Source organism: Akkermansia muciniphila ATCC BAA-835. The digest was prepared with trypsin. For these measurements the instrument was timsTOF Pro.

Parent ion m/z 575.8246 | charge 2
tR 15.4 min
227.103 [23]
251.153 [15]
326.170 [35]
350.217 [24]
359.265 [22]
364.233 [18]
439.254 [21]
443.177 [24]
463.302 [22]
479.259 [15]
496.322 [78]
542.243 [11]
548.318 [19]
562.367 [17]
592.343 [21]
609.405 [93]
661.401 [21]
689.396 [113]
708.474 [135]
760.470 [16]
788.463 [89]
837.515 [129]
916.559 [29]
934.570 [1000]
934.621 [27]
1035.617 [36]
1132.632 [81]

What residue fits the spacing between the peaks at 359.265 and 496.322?
The distance between the peaks is 137.057, which fits the residue mass of histidine (H), 137.059.

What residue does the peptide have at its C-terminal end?
The residue is lysine (K).

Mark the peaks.
359.265 (y(3) +LVK), 496.322 (y(4) +H), 609.405 (y(5) +I), 708.474 (y(6) +V), 837.515 (y(7) +E), 934.570 (y(8) +P), 1035.617 (y(9) +T), 443.177 (b(4)), 542.243 (b(5) +V), 916.559 (y(8)-18), 227.103 (PE internal), 326.170 (PEV internal), 350.217 (VIH internal), 364.233 (IHL internal), 439.254 (PEVI internal), 463.302 (VIHL internal), 479.259 (EVIH internal), 689.396 (PEVIHL internal)

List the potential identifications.
DTPEVIHLVK
Confidence: 99%

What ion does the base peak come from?
Identity of m/z 934.570: y(8) - the last 8 residues (PEVIHLVK), charge 1+.

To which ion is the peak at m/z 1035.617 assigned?
The peak at m/z 1035.617 belongs to y(9), i.e. the last 9 residues (TPEVIHLVK), charge 1+.

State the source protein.
DJ-1 family protein (Amuc_0946, B2UQP3), residues 79 to 88.